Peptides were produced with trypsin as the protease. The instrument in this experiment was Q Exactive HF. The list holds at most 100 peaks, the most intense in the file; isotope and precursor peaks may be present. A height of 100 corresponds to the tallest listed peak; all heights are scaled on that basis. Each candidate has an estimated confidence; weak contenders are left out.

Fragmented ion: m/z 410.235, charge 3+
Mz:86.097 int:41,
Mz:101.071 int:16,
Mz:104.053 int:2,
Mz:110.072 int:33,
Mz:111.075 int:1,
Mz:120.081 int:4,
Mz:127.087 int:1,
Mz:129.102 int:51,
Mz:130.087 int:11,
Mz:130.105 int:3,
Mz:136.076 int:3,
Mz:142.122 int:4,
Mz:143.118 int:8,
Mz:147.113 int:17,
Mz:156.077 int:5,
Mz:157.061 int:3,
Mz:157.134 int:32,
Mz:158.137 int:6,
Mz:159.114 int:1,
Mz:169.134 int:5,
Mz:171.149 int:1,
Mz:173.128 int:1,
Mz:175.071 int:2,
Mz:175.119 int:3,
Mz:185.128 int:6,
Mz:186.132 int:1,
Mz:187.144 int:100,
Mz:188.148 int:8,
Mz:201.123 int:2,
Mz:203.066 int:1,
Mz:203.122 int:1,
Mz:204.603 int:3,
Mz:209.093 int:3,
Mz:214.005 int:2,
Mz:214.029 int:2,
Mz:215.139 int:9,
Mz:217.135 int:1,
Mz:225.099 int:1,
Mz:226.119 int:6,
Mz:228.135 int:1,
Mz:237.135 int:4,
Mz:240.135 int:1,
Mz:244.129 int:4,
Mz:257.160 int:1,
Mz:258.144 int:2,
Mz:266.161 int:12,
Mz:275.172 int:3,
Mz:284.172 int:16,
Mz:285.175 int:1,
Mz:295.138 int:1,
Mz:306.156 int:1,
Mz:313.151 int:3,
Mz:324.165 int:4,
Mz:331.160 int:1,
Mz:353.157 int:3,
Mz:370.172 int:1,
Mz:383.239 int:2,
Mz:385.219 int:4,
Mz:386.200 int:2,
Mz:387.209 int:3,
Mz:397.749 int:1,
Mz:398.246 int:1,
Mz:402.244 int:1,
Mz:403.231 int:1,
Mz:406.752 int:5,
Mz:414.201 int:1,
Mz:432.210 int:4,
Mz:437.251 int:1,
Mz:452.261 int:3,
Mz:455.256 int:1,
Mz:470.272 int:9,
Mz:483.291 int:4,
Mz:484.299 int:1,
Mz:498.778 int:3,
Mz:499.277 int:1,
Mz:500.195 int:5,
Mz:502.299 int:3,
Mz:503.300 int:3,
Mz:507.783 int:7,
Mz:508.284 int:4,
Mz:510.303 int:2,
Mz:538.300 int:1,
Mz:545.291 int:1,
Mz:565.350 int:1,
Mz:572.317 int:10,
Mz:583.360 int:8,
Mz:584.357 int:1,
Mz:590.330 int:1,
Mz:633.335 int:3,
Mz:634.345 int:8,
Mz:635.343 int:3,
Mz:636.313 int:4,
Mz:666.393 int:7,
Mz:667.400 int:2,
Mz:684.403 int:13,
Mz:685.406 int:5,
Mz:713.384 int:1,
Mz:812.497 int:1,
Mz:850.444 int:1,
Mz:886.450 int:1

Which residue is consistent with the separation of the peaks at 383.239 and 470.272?
That is a gap of 87.033, so it matches serine (S) (residue mass 87.032).

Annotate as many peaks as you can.
147.113 -> y1 | 284.172 -> y2 | 383.239 -> y3 | 470.272 -> y4 | 583.360 -> y5 | 684.403 -> y6 | 812.497 -> y7 | 406.752 -> y7++ | 507.783 -> y9++ | 215.139 -> b2 | 545.291 -> b5 | 129.102 -> y1-H2O | 130.087 -> y1-NH3 | 266.161 -> y2-H2O | 452.261 -> y4-H2O | 565.350 -> y5-H2O | 666.393 -> y6-H2O | 397.749 -> y7-H2O++ | 455.256 -> y8-H2O++ | 498.778 -> y9-H2O++ | 187.144 -> a2 | 173.128 -> int LS-CO | 175.071 -> int SD-CO | 201.123 -> int LS | 203.066 -> int SD | 237.135 -> int VH | 244.129 -> int DK | 306.156 -> int SVH-H2O | 313.151 -> int SDK-H2O | 324.165 -> int SVH | 331.160 -> int SDK | 432.210 -> int SDKT | 437.251 -> int LSVH | 86.097 -> immonium L/I | 110.072 -> immonium H | 111.075 -> immonium H isotope | 130.105 -> y1-H2O isotope | 188.148 -> a2 isotope | 285.175 -> y2 isotope | 499.277 -> y9-H2O++ isotope | 508.284 -> y9++ isotope | 667.400 -> y6-H2O isotope | 685.406 -> y6 isotope

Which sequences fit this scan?
TLSDKTLSVHK (99%)

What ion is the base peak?
m/z 187.144: a2, the first 2 residues (TL), charge 1+, minus CO.

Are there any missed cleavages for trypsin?
Missed cleavages: 1; C-terminal to K5.

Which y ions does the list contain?
y1, y2, y3, y4, y5, y6, y7 and y9.

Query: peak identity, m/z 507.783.
The ion y9++ gives the peak at m/z 507.783; it corresponds to the last 9 residues (SDKTLSVHK), charge 2+.